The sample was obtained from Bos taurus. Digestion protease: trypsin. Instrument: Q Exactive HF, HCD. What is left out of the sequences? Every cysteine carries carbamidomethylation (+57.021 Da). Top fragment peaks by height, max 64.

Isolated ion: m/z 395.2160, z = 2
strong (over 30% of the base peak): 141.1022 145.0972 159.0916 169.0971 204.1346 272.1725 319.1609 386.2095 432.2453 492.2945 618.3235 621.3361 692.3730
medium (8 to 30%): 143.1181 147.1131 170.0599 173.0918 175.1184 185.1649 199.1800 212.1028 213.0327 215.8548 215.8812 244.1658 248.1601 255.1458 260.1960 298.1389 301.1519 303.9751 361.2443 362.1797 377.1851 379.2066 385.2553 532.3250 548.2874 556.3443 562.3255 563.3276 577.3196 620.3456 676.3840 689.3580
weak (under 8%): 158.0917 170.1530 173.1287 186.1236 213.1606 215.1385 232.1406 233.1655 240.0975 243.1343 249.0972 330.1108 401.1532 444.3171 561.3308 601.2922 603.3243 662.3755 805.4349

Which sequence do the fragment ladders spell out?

Precursor at m/z 395.2160 and 2+, hence neutral mass 788.417 Da.

We read the y series from the C-terminus, starting from water plus a proton (19.018):
y1 175.1184: +156.1006 = R
y2 232.1406: +57.0222 = G
y3 379.2066: +147.0660 = F
y4 492.2945: +113.0879 = L/I
y5 621.3361: +129.0416 = E
y6 692.3730: +71.0369 = A
Intact peptide (MH+) less the final y ion: 97.05 = P

The b ions, taken from the N-terminus, build up from a proton (1.007):
b2 169.0971: +168.0898 = a gap consistent with A + P
b3 298.1389: +129.0418 = E

PAEIFGR is the matched peptide, and its calculated mass is 788.418 Da. Note that the steps do not separate L from I.

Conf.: almost certain
Ion assignments: 141.10 = a2 | 158.09 = y1-NH3 | 169.10 = b2 | 175.12 = y1 | 232.14 = y2 | 298.14 = b3 | 362.18 = y3-NH3 | 379.21 = y3 | 386.21 = precursor-H2O^2+ | 492.29 = y4 | 603.32 = y5-H2O | 621.34 = y5 | 692.37 = y6